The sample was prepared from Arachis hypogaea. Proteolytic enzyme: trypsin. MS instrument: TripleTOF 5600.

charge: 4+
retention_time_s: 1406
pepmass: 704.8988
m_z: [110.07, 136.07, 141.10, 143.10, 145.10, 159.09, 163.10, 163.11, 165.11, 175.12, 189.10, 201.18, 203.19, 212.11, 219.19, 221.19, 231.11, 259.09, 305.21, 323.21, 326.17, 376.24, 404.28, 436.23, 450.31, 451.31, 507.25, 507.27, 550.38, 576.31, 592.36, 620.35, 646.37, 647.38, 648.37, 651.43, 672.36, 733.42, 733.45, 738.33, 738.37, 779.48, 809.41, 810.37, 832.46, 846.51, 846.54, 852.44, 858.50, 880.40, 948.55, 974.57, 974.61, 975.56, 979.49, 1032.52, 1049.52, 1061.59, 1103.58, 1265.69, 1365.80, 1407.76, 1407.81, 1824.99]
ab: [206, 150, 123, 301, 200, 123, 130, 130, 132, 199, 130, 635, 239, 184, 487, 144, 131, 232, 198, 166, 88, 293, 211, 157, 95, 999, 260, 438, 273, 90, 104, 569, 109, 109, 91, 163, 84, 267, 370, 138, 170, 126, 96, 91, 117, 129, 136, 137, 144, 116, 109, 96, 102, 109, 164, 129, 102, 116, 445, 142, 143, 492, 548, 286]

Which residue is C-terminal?
Lysine, i.e. K.

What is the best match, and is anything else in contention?
  (itraq8)-SDILIQIPNRPASDAAAQTVK(itraq8), 99%

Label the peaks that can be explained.
451.31: y(1) | 620.35: b(3) | 507.27: b(2) | 733.45: b(4) | 1824.99: b(14) | 550.38: y(2) | 651.43: y(3) | 1265.69: y(10) | 846.51: b(5) | 779.48: y(4) | 975.56: y(7)-NH3 | 592.36: a(3) | 974.61: y(7)-H2O | 974.57: b(6)

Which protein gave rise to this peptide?
Chaperone protein ClpB1 (Ahy_A01g000191, A0A445EJN5), residues 875 to 895.